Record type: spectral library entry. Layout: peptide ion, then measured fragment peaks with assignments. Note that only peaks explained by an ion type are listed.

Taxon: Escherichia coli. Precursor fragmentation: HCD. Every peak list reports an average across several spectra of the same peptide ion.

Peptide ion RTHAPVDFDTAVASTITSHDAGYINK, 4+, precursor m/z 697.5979
#1 233.629/132 b4 2+
#2 242.150/94 int(AVA)
#3 244.092/146 int(DAG)
#4 244.129/104 y2-NH3
#5 261.155/352 y2
#6 282.156/224 b5 2+
#7 312.155/198 int(PVD)
#8 331.690/213 b6 2+
#9 374.239/111 y3
#10 389.204/921 b7 2+
#11 395.215/280 b3
#12 438.258/217 a4
#13 462.737/123 b8 2+
#14 466.252/1000 b4
#15 553.265/131 y10 2+
#16 561.770/711 b10-H2O 2+
#17 570.774/404 b10 2+
#18 574.250/118 int(PVDFD)
#19 597.289/345 b11-H2O 2+
#20 606.294/299 b11 2+
#21 655.825/93 b12 2+
#22 660.332/112 y12 2+
#23 662.373/167 b6
#24 665.361/175 y6
#25 703.849/309 y13 2+
#26 739.367/560 y14 2+
#27 777.399/615 b7
#28 780.390/193 y7
#29 788.901/361 y15 2+
#30 824.421/209 y16 2+
#31 917.449/218 y8
#32 924.464/124 b8
#33 1004.478/243 y9
#34 1039.495/235 b9
#35 1105.526/515 y10
#36 1211.582/143 b11
#37 1218.606/166 y11
#38 1319.653/99 y12
#39 1406.689/154 y13
#40 1477.727/179 y14
Probability correct: 0.99

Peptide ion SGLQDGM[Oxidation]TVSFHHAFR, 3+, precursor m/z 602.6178
#1 101.071/589 imm(Q)
#2 104.053/486 imm(M)
#3 110.072/356 imm(H)
#4 120.081/387 imm(F)
#5 145.061/249 b2
#6 175.119/1000 y1
#7 258.145/429 b3
#8 322.191/238 y2
#9 358.209/270 a4
#10 386.203/392 b4
#11 393.225/298 y3
#12 451.223/271 y7 2+
#13 530.282/503 y4
#14 542.277/234 y9-H2O 2+
#15 551.281/255 y9 2+
#16 621.310/310 y11-CH4SO 2+
#17 653.316/457 y11 2+
#18 667.338/375 y5
#19 678.823/424 y12-CH4SO 2+
#20 710.823/336 y12 2+
#21 711.330/509 y12 2+ M+1
#22 765.846/282 y13-H2O 2+
#23 766.338/687 y13-NH3 2+
#24 814.409/256 y6
#25 901.448/808 y7
Probability correct: 0.99

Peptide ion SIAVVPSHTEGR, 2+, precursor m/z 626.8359
#1 102.055/76 imm(E)
#2 110.071/900 imm(H)
#3 112.087/101 imm(R-NH3)
#4 143.118/244 int(AV-CO)
#5 158.092/120 y1-NH3
#6 171.113/177 int(AV)
#7 173.128/975 a2
#8 175.119/430 y1
#9 201.123/784 b2
#10 225.098/56 int(SH)
#11 232.140/192 y2
#12 272.160/1000 b3
#13 343.232/147 a4
#14 371.229/261 b4
#15 392.190/208 y7 2+
#16 462.230/76 y4
#17 599.286/62 y5
#18 686.321/99 y6
#19 765.361/59 y7-H2O
#20 766.345/66 y7-NH3
#21 783.373/999 y7
#22 882.443/238 y8
#23 981.502/74 y9
#24 1052.549/102 y10
Probability correct: 0.99

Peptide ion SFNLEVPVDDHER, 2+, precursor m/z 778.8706
#1 110.072/30 imm(H)
#2 120.081/113 imm(F)
#3 175.119/112 y1
#4 200.139/72 int(NL-CO)
#5 207.113/196 a2
#6 228.134/115 int(NL)
#7 235.107/128 b2
#8 243.133/40 int(LE)
#9 262.117/47 int(FN)
#10 321.155/28 a3
#11 331.138/23 b3-H2O
#12 349.151/226 b3
#13 357.177/94 int(NLE)
#14 358.176/21 int(NLE) M+1
#15 427.184/22 int(PVDD)
#16 434.242/26 a4
#17 441.220/240 y3
#18 444.221/29 b4-H2O
#19 462.234/80 b4
#20 556.245/151 y4
#21 573.266/48 b5-H2O
#22 574.251/58 b5-NH3
#23 591.276/74 b5
#24 671.267/34 y5
#25 693.280/25 int(PVDDHE)
#26 770.335/21 y6
#27 849.384/41 y7-H2O
#28 850.370/55 y7-NH3
#29 867.394/1000 y7
#30 948.459/28 y8-H2O
#31 966.463/276 y8
#32 1077.491/49 y9-H2O
#33 1095.506/204 y9
#34 1208.590/64 y10
#35 1322.621/27 y11
Probability correct: 0.99